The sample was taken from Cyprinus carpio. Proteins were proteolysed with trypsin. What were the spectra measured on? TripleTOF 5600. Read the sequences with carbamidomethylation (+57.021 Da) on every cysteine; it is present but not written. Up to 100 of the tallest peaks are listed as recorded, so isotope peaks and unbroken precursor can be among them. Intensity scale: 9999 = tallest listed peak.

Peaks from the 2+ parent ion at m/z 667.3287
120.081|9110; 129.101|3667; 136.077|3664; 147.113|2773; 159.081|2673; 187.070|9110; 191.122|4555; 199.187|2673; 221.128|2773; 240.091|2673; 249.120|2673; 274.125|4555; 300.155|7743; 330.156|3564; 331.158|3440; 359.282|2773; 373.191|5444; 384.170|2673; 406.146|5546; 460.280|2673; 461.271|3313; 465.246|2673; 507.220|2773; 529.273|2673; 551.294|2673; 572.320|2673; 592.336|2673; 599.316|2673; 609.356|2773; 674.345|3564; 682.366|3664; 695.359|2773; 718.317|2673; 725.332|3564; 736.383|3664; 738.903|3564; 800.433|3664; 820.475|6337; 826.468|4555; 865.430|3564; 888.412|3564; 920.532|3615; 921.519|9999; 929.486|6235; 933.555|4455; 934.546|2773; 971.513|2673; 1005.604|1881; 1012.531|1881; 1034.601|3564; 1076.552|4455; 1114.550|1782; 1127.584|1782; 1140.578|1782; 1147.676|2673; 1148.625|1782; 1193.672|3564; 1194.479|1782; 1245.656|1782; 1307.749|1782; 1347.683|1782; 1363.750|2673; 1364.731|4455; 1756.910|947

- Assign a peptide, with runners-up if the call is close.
  GEAFEM[Oxidation]FFVIK
Certainty: 99%
Could also be: n/a

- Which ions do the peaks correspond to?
  F immonium 120.081; y1-H2O 129.101; y1 147.113; b2 187.070; y7²⁺ 465.246; y6 800.433; y7 929.486; y8 1076.552